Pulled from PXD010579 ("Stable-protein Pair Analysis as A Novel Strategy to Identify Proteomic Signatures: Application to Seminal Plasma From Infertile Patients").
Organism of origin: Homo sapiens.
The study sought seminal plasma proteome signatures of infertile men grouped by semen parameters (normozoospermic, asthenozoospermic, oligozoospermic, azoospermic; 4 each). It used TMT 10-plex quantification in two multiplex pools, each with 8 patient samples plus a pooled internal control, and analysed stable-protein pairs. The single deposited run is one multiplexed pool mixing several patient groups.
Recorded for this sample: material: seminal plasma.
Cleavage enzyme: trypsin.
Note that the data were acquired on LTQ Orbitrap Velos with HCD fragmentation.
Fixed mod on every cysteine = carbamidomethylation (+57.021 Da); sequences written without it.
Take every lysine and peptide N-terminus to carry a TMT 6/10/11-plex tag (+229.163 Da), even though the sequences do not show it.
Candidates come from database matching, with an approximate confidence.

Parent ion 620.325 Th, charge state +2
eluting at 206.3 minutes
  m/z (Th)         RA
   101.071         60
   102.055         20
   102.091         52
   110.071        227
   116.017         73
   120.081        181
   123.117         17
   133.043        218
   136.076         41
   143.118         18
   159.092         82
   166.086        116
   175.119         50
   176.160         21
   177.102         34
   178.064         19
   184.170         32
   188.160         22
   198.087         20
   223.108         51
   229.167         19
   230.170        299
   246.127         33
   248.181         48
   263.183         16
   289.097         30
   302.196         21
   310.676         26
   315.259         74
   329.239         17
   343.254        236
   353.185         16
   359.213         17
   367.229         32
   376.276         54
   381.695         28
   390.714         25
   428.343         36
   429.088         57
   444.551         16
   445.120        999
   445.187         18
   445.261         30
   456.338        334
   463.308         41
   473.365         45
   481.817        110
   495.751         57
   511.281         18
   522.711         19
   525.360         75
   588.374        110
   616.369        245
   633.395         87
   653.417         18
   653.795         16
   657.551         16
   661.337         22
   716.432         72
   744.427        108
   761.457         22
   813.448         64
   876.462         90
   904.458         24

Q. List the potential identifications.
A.
- LLCQCLGF (99%)

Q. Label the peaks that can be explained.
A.
101.07 → immonium Q
120.08 → immonium F
133.04 → immonium C(cam)
166.09 → y1+
223.11 → y2+
230.17 → whole tag
315.26 → a1+
343.25 → b1+
428.34 → a2+
456.34 → b2+
588.37 → a3+
616.37 → b3+
716.43 → a4+
744.43 → b4+
876.46 → a5+
904.46 → b5+

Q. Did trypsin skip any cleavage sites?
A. No.

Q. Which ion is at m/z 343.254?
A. What appears at m/z 343.254 is b1+, namely the first residue (L), charge 1+.

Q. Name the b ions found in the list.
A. b1, b2, b3, b4 and b5.

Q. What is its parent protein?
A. Fibronectin (FN1, P02751), residues 2322 to 2329.